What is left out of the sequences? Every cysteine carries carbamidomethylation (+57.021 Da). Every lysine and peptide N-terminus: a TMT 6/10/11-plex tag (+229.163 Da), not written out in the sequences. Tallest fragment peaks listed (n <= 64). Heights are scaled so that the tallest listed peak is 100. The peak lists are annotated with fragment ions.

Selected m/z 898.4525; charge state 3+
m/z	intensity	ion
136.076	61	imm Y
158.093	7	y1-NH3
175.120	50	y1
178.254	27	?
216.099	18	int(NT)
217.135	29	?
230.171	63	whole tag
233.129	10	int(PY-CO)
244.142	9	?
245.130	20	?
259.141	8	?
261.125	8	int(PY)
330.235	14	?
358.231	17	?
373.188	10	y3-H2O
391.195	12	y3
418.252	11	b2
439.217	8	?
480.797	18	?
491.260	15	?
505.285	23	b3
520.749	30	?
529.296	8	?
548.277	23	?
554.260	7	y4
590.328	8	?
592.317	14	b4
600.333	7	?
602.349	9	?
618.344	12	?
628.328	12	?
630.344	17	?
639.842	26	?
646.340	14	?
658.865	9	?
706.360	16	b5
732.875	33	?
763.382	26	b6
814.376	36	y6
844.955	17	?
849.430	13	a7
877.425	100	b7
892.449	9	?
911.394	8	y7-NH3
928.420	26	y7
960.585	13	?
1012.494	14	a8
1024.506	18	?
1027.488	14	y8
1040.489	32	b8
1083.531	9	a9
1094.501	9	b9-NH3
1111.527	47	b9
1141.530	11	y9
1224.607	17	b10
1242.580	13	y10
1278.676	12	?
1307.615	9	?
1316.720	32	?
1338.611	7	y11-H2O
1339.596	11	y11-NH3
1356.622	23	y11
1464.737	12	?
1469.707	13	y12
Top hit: STSSNGNYALINTNVNPYYTDR (prob. 90%)
Modified residues: only the fixed ones | Molecular formula: C113[13C]4H178N31[15N]O41 | Calculated mass: 2692.2932 Da | Protein match: Putative cell wall binding repeat 2-containing protein (Dhaf_4482, B8FWI5) | Species: Desulfitobacterium hafniense | Measured neutral mass: 2692.336 Da | Order taken from the database: S1-T2, P17-Y18, T20-D21

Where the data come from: The sample under study is from Desulfitobacterium hafniense DCB-2. Desulfitobacterium hafniense strain DCB-2 was grown in six conditions (pyruvate fermentation and five respiratory combinations of electron donors: pyruvate, lactate, H2; and acceptors: fumarate, the organohalide 3-chloro-4-hydroxyphenylacetate) to identify proteins linked to each energy metabolism. Triplicate cultures (18 samples) were split over two TMT10plex sets with a pooled bridge channel, each set fractionated into 12 OFF-Gel fractions. Peptides were generated by digestion with trypsin. Instrument used: Orbitrap Fusion Lumos. Fragmentation used: HCD.